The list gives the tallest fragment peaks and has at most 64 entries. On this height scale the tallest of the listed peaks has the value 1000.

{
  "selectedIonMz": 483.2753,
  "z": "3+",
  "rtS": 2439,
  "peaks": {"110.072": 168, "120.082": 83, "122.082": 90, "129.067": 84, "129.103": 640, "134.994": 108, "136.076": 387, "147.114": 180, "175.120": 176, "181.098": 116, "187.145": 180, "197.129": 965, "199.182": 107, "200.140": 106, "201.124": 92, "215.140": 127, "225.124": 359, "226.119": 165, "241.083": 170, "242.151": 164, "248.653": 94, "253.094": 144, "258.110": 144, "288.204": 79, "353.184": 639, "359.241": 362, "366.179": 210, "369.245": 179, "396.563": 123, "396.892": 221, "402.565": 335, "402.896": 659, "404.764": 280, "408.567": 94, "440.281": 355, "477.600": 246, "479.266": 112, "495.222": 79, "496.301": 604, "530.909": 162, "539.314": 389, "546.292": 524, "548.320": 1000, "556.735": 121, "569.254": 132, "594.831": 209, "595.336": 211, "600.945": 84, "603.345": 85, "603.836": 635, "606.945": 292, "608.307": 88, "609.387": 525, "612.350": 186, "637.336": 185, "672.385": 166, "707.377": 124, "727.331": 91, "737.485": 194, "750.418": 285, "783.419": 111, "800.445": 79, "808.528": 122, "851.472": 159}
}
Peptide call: [Gln->pyro-Glu]-QLQESAAKLHALR (near certain)
PTMs: cyclisation to pyroglutamate on the N-terminus
Chemical formula: C63H106N20O19
Source protein: HAUS augmin-like complex subunit 7 (HAUS7, Q99871)
Ion assignments:
- 110.07: imm(H)
- 175.12: y1
- 197.13: a2
- 200.14: int. AK
- 225.12: b2
- 242.15: int. LQ
- 248.65: y4^2+
- 258.11: int. QE
- 288.20: y2
- 353.18: b3
- 359.24: y3
- 369.25: y6^2+
- 404.76: y7^2+
- 408.57: y11^3+
- 440.28: y8^2+
- 477.60: parent-NH3^3+
- 496.30: y4
- 539.31: y10-H2O^2+
- 548.32: y10^2+
- 569.25: b5
- 603.35: y11-H2O^2+
- 603.84: y11-NH3^2+
- 609.39: y5
- 612.35: y11^2+
- 737.49: y6

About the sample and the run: Organism(s): Homo sapiens. The digesting enzyme was trypsin. Note that fragmentation was by HCD.